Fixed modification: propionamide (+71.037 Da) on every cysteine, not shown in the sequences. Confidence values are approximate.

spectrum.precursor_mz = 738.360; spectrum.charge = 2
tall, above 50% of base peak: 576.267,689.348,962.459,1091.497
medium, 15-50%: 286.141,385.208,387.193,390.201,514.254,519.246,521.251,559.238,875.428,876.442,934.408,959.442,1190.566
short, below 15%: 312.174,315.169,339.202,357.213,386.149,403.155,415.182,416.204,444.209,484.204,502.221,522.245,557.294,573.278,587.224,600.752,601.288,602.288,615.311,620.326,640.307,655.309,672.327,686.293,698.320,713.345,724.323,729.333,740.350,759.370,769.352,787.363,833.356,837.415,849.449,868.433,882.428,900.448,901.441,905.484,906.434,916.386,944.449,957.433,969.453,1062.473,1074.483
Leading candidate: ADVVESWIGEKEN
How sure: very high, 99%
Close rivals: none in contention
Formula: C64H98N16O24 | Calculated mass: 1474.6940 Da | Cleavages seen: 9 of 12 | Precursor neutral mass: 1474.705 Da
Peaks accounted for:
* 576.267 = y5
* 689.348 = y6
* 962.459 = y8
* 1091.497 = y9
* 286.141 = b3
* 875.428 = y7
* 390.201 = y3
* 1190.566 = y10
* 514.254 = b5
* 519.246 = y4
* 559.238 = y5-NH3
* 385.208 = b4
* 769.352 = b7-H2O
* 444.209 = int. GEKE
* 787.363 = b7
* 357.213 = a4
* 672.327 = b12 2+
* 944.449 = y8-H2O
* 1074.483 = y9-NH3
* 759.370 = a7
* 601.288 = b6
* 900.448 = b8
* 502.221 = y4-NH3
* 315.169 = int. GEK
* 882.428 = b8-H2O

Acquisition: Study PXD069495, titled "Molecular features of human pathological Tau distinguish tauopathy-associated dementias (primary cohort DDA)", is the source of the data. Organism of origin: Homo sapiens. Protein digestion was performed with trypsin. The experiment used timsTOF Pro as its mass spectrometer.